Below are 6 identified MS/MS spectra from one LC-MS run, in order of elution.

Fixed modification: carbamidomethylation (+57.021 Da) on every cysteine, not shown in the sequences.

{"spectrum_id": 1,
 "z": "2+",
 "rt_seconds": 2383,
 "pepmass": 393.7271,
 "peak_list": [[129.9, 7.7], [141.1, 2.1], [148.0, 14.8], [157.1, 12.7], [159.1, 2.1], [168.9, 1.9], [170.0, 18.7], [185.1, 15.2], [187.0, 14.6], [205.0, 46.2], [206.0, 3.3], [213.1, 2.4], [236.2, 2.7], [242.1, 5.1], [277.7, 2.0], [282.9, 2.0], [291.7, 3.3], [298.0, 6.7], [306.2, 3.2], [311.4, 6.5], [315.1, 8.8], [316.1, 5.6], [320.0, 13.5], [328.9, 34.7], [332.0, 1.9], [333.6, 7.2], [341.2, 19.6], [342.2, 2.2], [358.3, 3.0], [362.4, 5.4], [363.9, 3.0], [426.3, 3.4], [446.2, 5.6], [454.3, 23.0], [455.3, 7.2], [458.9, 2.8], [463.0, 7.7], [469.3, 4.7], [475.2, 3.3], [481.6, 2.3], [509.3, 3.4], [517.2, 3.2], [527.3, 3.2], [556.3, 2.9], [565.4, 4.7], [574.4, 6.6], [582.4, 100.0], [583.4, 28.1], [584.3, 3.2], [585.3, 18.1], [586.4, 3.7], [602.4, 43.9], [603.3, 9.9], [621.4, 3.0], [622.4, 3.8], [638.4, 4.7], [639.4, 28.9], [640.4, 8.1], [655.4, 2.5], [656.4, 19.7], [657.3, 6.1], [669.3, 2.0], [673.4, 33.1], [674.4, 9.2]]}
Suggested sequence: IARIQGE (very high)
Molecular formula: C33H59N11O11 | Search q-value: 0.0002 | Source protein: P25 protein (obr1, P30821) | Stretches of unproven order: none
Fragment assignments:
mz,ion
148.0,y1
157.1,a2
185.1,b2
187.0,y2-H2O
205.0,y2
315.1,y3-H2O
341.2,b3
426.3,a4
446.2,y4
454.3,b4
455.3,b4 M+1
565.4,b5-NH3
582.4,b5
583.4,b5 M+1
585.3,y5-NH3
586.4,y5-NH3 M+1
602.4,y5
603.3,y5 M+1
621.4,b6-H2O
622.4,b6-NH3
639.4,b6
640.4,b6 M+1
655.4,y6-H2O
656.4,y6-NH3
657.3,y6-NH3 M+1
673.4,y6
674.4,y6 M+1

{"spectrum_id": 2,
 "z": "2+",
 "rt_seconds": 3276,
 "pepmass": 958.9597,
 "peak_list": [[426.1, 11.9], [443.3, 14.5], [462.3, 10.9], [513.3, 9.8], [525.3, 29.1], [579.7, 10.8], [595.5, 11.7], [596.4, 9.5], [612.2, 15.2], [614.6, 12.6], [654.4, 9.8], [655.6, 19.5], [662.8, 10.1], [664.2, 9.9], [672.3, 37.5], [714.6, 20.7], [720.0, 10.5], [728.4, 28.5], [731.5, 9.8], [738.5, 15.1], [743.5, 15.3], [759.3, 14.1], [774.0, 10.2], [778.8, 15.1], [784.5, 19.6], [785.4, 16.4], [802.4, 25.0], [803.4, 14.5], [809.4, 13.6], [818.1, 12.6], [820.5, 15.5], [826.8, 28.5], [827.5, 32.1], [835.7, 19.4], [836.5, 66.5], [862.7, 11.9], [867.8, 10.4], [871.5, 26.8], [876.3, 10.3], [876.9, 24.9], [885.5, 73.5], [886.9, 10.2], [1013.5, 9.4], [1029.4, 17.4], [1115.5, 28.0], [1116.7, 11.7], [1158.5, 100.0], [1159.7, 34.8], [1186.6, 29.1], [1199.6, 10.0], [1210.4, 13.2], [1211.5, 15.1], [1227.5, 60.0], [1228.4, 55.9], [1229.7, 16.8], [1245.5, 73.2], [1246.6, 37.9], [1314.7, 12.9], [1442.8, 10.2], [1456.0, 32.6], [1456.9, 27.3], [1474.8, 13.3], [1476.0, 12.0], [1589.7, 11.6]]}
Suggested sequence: ANAADCKARAESPITNVE (very high)
Molecular formula: C77H129N25O30S | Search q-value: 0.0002 | Source protein: Probable 5-methyltetrahydropteroyltriglutamate--homocysteine methyltransferase (met26, Q9UT19) | Stretches of unproven order: A1-A4, R9-A10, P13-I14, T15-V17
Fragment assignments:
mz,ion
426.1,b5-NH3
443.3,b5
462.3,y4
672.3,y6
759.3,y7
802.4,b8
803.4,b8 M+1
885.5,b17++
1029.4,b10
1115.5,y10
1116.7,y10 M+1
1158.5,b11
1159.7,b11 M+1
1186.6,y11
1227.5,b12-H2O
1228.4,b12-H2O M+1
1245.5,b12
1246.6,b12 M+1
1314.7,y12
1474.8,y13
1476.0,y13 M+1
1589.7,y14

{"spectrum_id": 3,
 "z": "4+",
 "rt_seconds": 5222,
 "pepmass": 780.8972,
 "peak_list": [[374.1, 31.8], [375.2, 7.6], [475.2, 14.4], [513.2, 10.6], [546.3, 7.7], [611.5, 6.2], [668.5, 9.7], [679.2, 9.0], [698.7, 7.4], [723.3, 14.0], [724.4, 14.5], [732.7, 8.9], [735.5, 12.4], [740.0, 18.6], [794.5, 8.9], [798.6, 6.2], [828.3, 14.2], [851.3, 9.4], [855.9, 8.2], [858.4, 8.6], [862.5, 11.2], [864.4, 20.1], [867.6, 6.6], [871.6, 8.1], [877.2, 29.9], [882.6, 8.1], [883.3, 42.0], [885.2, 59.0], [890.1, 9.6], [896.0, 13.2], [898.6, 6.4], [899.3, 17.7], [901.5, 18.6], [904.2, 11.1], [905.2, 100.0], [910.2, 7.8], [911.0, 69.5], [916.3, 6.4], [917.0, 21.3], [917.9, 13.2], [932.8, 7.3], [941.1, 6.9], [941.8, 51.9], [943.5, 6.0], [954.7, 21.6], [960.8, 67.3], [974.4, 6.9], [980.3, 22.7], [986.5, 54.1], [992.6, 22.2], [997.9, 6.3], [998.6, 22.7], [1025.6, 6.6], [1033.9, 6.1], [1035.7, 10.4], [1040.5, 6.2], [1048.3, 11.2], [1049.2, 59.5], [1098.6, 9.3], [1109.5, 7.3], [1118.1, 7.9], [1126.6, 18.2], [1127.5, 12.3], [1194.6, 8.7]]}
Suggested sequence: QIECPLKGVTLLNSPRYNKDTAFTPEE (very high)
Molecular formula: C137H218N36O45S | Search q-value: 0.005 | Source protein: NAD-dependent malic enzyme (mae2, P40375) | Stretches of unproven order: Q1-I2, E3-C4, P5-V9, N13-R16, Y17-D20, T21-F23, P25-E27
Fragment assignments:
mz,ion
374.1,y3
375.2,y3 M+1
475.2,y4
513.2,b4-H2O or b9++
723.3,b6-H2O
724.4,b6-NH3
794.5,y7
864.4,y23+++
883.3,b23+++
885.2,y15++
904.2,b16++
941.8,y16++
960.8,y25+++
997.9,y17++
1025.6,b9
1109.5,b10-NH3
1126.6,b10 or y20++

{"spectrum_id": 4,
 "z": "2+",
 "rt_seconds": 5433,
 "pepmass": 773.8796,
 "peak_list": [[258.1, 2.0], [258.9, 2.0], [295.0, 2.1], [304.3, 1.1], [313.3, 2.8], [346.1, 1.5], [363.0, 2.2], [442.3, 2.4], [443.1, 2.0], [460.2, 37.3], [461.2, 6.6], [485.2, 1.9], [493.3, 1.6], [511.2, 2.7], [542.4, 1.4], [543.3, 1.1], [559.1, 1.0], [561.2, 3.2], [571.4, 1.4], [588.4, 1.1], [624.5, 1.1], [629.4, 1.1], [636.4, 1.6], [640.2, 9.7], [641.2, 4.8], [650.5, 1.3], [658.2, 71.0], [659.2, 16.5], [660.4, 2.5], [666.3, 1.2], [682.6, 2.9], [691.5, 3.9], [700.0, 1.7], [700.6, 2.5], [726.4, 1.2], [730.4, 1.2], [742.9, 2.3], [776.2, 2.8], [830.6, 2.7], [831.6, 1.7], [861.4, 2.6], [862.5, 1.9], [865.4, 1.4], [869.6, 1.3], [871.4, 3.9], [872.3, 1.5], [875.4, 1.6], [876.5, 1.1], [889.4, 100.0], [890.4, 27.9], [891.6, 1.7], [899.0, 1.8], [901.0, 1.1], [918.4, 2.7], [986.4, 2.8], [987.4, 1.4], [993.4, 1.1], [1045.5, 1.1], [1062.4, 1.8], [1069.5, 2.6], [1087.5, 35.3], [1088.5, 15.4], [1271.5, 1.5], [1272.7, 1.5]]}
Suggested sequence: HALYGSFLPTPSQE (very high)
Molecular formula: C71H103N17O22 | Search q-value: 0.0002 | Source protein: Urease (ure1, O00084) | Stretches of unproven order: H1-S6, S12-E14
Fragment assignments:
mz,ion
258.1,y2-H2O
363.0,y3
442.3,y4-H2O
460.2,y4
461.2,y4 M+1
561.2,y5
640.2,y6-H2O
658.2,y6
659.2,y6 M+1
776.2,b7
861.4,a8
871.4,b8-H2O
872.3,b8-H2O M+1
889.4,b8
890.4,b8 M+1
918.4,y8
986.4,b9
1069.5,b10-H2O
1087.5,b10
1088.5,b10 M+1

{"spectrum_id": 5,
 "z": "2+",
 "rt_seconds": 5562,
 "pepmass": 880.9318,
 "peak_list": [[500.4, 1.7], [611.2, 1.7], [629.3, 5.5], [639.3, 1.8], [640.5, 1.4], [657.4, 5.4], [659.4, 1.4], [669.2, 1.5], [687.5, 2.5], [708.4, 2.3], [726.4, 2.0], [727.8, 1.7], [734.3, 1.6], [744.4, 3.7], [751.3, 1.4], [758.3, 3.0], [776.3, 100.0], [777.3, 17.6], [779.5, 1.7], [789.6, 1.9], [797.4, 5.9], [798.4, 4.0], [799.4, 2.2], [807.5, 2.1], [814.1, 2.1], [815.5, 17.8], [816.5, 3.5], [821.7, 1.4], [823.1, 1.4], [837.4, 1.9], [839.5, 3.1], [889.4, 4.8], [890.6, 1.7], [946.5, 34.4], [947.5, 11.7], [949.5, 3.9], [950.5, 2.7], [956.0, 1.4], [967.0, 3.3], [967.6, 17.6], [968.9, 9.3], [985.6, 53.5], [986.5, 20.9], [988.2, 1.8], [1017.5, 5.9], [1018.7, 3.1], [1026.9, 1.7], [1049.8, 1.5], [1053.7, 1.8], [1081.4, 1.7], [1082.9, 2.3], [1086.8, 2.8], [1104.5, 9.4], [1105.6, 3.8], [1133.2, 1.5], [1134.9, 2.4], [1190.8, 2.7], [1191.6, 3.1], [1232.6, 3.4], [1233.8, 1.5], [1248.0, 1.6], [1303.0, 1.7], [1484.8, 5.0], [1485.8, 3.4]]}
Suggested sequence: LQSSLQSAGLPSDSIEE (very high)
Molecular formula: C73H121N19O31 | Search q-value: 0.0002 | Source protein: Probable nucleolar GTP-binding protein 1 (nog1, O94659) | Stretches of unproven order: L1-L5, P11-I15
Fragment assignments:
mz,ion
657.4,b6
726.4,b7-H2O
744.4,b7
758.3,y7-H2O
776.3,y7
777.3,y7 M+1
797.4,b8-H2O
815.5,b8
816.5,b8 M+1
889.4,y8
890.6,y8 M+1
946.5,y9
947.5,y9 M+1
967.6,b10-H2O
985.6,b10
986.5,b10 M+1
1017.5,y10
1104.5,y11
1105.6,y11 M+1
1232.6,y12
1233.8,y12 M+1
1484.8,b15
1485.8,b15 M+1

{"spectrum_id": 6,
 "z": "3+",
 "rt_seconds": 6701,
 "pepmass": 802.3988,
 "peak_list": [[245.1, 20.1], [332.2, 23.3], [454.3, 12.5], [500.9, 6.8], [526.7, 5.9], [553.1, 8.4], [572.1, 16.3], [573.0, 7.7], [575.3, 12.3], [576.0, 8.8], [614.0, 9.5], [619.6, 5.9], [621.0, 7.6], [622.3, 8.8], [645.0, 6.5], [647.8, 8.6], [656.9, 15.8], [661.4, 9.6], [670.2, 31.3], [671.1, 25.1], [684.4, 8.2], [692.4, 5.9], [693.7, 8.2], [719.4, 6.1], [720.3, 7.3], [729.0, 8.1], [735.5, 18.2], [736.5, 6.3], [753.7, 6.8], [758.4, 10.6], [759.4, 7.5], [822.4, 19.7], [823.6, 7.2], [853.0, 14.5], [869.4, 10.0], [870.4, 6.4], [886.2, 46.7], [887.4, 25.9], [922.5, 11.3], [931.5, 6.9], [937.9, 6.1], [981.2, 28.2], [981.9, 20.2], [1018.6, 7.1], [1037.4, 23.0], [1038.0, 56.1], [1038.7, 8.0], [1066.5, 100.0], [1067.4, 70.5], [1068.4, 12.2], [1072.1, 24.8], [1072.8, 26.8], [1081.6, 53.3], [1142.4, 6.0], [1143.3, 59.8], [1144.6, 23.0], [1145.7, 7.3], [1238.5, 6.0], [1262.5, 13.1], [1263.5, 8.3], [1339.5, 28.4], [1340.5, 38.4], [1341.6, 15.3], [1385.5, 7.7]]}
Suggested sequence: IPTNM(ox)ANQPCPVPGPISAVISPE (high)
Molecular formula: C104H169N27O34S2 | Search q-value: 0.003 | Source protein: Probable pyruvate decarboxylase Pdc101 (pdc101, Q92345) | Stretches of unproven order: I1-N7, P9-C10, P13-A18, P22-E23
Fragment assignments:
mz,ion
245.1,y2
332.2,y3
621.0,b11++
661.4,b12-H2O++
670.2,b12++
758.4,b7
869.4,b8-NH3
870.4,b8-NH3 M+1
886.2,b8
887.4,b8 M+1
922.5,b18-H2O++
931.5,b18++
981.2,b19++
1038.0,b20++
1066.5,y11
1067.4,y11 M+1
1072.1,b21-H2O++
1143.3,b10
1262.5,y13
1263.5,y13 M+1
1339.5,b12

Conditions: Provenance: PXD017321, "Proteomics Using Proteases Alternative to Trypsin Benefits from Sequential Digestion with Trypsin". organism=Schizosaccharomyces pombe OY26. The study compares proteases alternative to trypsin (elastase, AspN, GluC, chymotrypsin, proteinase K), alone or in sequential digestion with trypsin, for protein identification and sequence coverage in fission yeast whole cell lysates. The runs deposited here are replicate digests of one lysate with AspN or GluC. Conditions of this sample: strain: oy26; material: whole cell lysate; extract: in-gel digest with GluC. Digestion was done with Glu-C. Spectra were recorded on LTQ Orbitrap Elite using CID fragmentation. Fragment masses are of low resolution, good to about 0.5 m/z.